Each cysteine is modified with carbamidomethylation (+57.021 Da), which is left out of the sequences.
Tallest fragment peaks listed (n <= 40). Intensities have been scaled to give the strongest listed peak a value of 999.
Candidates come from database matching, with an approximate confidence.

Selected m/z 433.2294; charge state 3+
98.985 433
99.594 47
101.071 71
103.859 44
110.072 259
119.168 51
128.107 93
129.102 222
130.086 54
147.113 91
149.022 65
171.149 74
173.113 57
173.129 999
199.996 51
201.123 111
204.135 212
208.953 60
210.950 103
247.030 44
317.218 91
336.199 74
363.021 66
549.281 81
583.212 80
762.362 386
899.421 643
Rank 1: TVVVHGGTDDLGK
Probability: 0.99
Molecular formula: C55H92N16O20
Calculated monoisotopic mass: 1296.6674 Da
Cleavages seen: 6 of 12
Source protein: Superoxide dismutase [Cu-Zn] (BJF96_g5257, A0A2J8E0L2)
Peak labels: 110.072 (immonium H), 129.102 (y1-H2O+), 130.086 (y1-NH3+), 147.113 (y1+), 173.129 (a2+), 201.123 (b2+), 204.135 (y2+), 317.218 (y3+), 549.281 (y11++), 762.362 (y8+), 899.421 (y9+)

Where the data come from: In terms of species, the sample is from Verticillium dahliae JR2. Experimental condition: strain: JR2; material: mycelium; medium: potato dextrose medium; time: 72 h growth; extract: GFP-Trap affinity pull-down. Enzyme used for proteolysis: trypsin. Data acquired on Q Exactive HF. Charge deconvolution was applied to those fragments whose charge was readable.